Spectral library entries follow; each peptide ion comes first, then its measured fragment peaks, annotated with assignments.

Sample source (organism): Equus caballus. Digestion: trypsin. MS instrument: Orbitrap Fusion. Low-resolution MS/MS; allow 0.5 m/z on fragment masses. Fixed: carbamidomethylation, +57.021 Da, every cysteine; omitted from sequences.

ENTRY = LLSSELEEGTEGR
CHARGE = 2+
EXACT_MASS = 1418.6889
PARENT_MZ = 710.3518
227.1 ; intensité 6 [b2]
361.2 ; intensité 6 [y3]
399.2 ; intensité 5
462.2 ; intensité 8 [y4]
482.2 ; intensité 6
512.3 ; intensité 6 [b5-18]
519.2 ; intensité 26 [y5]
530.3 ; intensité 9 [b5]
547.4 ; intensité 11
588.4 ; intensité 7
597.4 ; intensité 16 [y11^2]
625.3 ; intensité 6 [b6-18]
643.3 ; intensité 13 [b6]
648.3 ; intensité 29 [y6]
649.3 ; intensité 6 [y6 M+1]
660.4 ; intensité 8
674.6 ; intensité 8
677.8 ; intensité 8
678.6 ; intensité 5
679.3 ; intensité 10
680.3 ; intensité 5
682.5 ; intensité 10
683.6 ; intensité 14
684.8 ; intensité 5
689.9 ; intensité 7
692.4 ; intensité 28
693.2 ; intensité 8
695.3 ; intensité 5
698.3 ; intensité 15
699.5 ; intensité 6
700.7 ; intensité 17
701.5 ; intensité 100 [prec-18^2]
702.8 ; intensité 5
703.7 ; intensité 30
704.3 ; intensité 7
717.5 ; intensité 8
759.5 ; intensité 5
772.3 ; intensité 11 [b7]
774.1 ; intensité 8
777.3 ; intensité 30 [y7]
778.3 ; intensité 8 [y7 M+1]
782.6 ; intensité 6
792.3 ; intensité 5
793.5 ; intensité 5
818.3 ; intensité 7
819.3 ; intensité 5
872.5 ; intensité 7 [y8-18]
873.5 ; intensité 6
874.3 ; intensité 6
883.5 ; intensité 6 [b8-18]
890.4 ; intensité 23 [y8]
891.4 ; intensité 8 [y8 M+1]
897.2 ; intensité 5
901.4 ; intensité 12 [b8]
935.4 ; intensité 5
958.5 ; intensité 9 [b9]
1019.4 ; intensité 8 [y9]
1020.4 ; intensité 8
1059.4 ; intensité 5 [b10]
1106.4 ; intensité 11 [y10]
1175.4 ; intensité 5
1188.4 ; intensité 8 [b11]
1193.5 ; intensité 43 [y11]
1194.4 ; intensité 14 [y11 M+1]
Probability: 99%

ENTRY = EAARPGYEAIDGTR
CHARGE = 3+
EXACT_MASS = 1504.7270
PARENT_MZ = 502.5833
281.1 ; intensité 38 [y5^2]
316.8 ; intensité 11
333.2 ; intensité 28 [y3]
387.6 ; intensité 11
410.3 ; intensité 19 [b4-18]
414.9 ; intensité 12
428.9 ; intensité 26
448.2 ; intensité 75 [y4]
449.3 ; intensité 18 [y4 M+1]
452.8 ; intensité 9
458.5 ; intensité 9
459.7 ; intensité 10
464.3 ; intensité 51 [b9-18^2]
465.3 ; intensité 12
466.3 ; intensité 11
467.2 ; intensité 9
468.0 ; intensité 11
471.2 ; intensité 9
472.3 ; intensité 25
475.4 ; intensité 19
477.0 ; intensité 20
477.8 ; intensité 14
480.9 ; intensité 64
481.9 ; intensité 24
482.9 ; intensité 10
484.2 ; intensité 13
485.1 ; intensité 15
486.2 ; intensité 14
487.5 ; intensité 15
489.0 ; intensité 13
489.9 ; intensité 14
490.7 ; intensité 66
491.5 ; intensité 13
492.1 ; intensité 14
493.1 ; intensité 37
493.9 ; intensité 31
495.7 ; intensité 100
496.6 ; intensité 63
497.5 ; intensité 35
520.9 ; intensité 75 [b10-18^2]
529.6 ; intensité 9
530.4 ; intensité 9
539.7 ; intensité 14 [y10^2]
540.5 ; intensité 12
545.3 ; intensité 27
561.4 ; intensité 28 [y5]
573.5 ; intensité 10
574.5 ; intensité 22
578.4 ; intensité 37 [b11-18^2]
587.2 ; intensité 12 [b11^2]
597.3 ; intensité 20
599.3 ; intensité 10
603.3 ; intensité 17
613.5 ; intensité 9
616.1 ; intensité 19 [b12^2]
632.5 ; intensité 22 [y6]
639.4 ; intensité 10
649.0 ; intensité 16
653.4 ; intensité 18 [y12^2]
661.3 ; intensité 12
696.5 ; intensité 13
727.3 ; intensité 9
856.4 ; intensité 12
927.4 ; intensité 24
Probability: 99%